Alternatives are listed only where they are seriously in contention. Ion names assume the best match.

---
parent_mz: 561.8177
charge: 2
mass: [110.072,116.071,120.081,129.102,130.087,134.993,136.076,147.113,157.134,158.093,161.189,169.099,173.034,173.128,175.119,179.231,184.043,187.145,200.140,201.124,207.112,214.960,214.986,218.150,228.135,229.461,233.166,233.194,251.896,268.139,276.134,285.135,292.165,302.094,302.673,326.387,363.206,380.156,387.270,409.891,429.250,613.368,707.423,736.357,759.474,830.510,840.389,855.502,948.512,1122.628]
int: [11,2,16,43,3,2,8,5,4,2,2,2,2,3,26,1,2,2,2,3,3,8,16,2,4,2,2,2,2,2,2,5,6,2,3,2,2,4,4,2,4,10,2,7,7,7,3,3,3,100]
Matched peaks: 175.119 y1 +R | 387.270 y3 +LV | 613.368 y5 +PE | 855.502 y7 +EL | 268.139 b2 +[Gln->pyro-Glu]-QR | 736.357 b6 | 948.512 b8 +LV | 158.093 y1-NH3 | 380.156 b3-NH3 | 1122.628 p
Best hit: [Gln->pyro-Glu]-QRELPELVR [good]
Molecular formula: C49H83N15O15
Calculated mass: 1121.6193 Da
Intensity explained: 45%
Species: Brachypodium distachyon
Residues whose order the peaks leave open: Q1-R2, E3-L4, P5-E6, L7-V8

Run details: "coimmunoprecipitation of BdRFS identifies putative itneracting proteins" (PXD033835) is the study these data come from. organism=Brachypodium distachyon. Conditions of this sample: material: leaf; health: healthy; extract: co-immunoprecipitation eluate, in-gel trypsin digest. enzyme=trypsin. Instrument of acquisition: Q Exactive HF. Fragment m/z values are singly charged equivalents where a charge could be assigned, and as recorded otherwise.